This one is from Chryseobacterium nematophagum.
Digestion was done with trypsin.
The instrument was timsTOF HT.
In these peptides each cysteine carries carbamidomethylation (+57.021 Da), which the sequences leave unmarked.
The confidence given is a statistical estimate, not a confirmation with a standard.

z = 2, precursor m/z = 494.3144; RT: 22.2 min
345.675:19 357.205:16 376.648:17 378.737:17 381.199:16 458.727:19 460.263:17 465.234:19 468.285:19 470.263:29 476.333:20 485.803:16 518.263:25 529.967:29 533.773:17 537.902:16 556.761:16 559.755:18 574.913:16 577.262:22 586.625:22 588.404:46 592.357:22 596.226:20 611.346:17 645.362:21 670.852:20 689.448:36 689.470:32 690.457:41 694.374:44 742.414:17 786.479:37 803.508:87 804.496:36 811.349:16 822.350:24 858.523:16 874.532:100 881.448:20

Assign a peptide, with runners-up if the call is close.
1) IANTLSIKK (firm)

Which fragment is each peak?
y8 = 874.532, y7 = 803.508, y5 = 588.404, y7-NH3 = 786.479, y6 = 689.448, prec-NH3++ = 485.803

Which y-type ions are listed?
y5, y6, y7 and y8.

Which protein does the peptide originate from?
tRNA (guanine-N(1)-)-methyltransferase (trmD, A0A3M7L7M2), residues 97 to 105.

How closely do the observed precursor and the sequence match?
Theoretical m/z 494.3135; mass error +1.8 ppm.

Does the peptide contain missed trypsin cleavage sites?
Yes; the enzyme missed 1, after K8.